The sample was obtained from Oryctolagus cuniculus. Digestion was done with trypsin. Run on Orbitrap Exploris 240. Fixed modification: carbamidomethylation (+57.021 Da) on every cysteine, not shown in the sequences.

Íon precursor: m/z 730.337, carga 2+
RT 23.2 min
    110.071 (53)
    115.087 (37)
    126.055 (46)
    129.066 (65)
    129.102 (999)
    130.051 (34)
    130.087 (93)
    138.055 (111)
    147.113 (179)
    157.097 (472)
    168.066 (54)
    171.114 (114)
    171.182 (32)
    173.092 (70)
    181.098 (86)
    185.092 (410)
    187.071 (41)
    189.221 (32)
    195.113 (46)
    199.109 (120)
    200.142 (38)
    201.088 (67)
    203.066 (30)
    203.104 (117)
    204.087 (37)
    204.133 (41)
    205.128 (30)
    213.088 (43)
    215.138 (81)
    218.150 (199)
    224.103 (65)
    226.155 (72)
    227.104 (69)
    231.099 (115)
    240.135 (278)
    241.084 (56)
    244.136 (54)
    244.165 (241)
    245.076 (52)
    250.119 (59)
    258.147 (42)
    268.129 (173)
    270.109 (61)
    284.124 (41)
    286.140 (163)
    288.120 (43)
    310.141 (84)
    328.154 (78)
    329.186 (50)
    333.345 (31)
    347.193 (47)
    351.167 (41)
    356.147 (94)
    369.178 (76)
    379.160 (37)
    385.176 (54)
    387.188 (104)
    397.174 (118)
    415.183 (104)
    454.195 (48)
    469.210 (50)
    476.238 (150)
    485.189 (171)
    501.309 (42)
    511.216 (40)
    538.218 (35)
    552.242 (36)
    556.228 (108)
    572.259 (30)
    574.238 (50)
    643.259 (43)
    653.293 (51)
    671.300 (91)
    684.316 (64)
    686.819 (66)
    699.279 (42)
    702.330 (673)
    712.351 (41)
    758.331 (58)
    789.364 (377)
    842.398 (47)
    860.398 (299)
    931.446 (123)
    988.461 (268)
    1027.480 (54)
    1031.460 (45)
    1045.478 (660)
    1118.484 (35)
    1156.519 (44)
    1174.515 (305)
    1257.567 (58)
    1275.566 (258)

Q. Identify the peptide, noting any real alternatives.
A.
* SPTEGGAASPEEEAK: 90%

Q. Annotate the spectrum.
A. y1-H2O+ 129.102 | y6+ 702.330 | y11+ 1045.478 | a2+ 157.097 | b2+ 185.092 | y7+ 789.364 | y12+ 1174.515 | y8+ 860.398 | y10+ 988.461 | y13+ 1275.566 | y2+ 218.150 | y1+ 147.113 | b3-H2O+ 268.129 | int PEEE 485.189 | b3+ 286.140 | y4+ 476.238 | y9+ 931.446 | int PT 199.109 | b4-H2O+ 397.174 | int TE-CO 203.104 | int TE 231.099 | int PT-CO 171.114 | int PEEEA 556.228 | a4+ 387.188 | b4+ 415.183 | int PEE 356.147 | y1-NH3+ 130.087 | b8+ 671.300 | int PT-H2O 181.098 | int EA-CO 173.092 | int PE 227.104 | int EA 201.088 | y14++ 686.819 | int GA 129.066 | y6-H2O+ 684.316 | int TEG-H2O 270.109 | b9+ 758.331 | y13-H2O+ 1257.567 | y11-H2O+ 1027.480 | b8-H2O+ 653.293 | y3-H2O+ 329.186 | b5-H2O+ 454.195 | y3+ 347.193 | y8-H2O+ 842.398 | y12-H2O+ 1156.519 | int TEG 288.120 | int TE-H2O 213.088 | a3+ 258.147 | int EG 187.071 | b6-H2O+ 511.216

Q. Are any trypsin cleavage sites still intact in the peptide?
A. No.

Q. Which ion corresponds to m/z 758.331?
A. The peak at m/z 758.331 is the ion b9+, which here means the first 9 residues (SPTEGGAAS), charge 1+.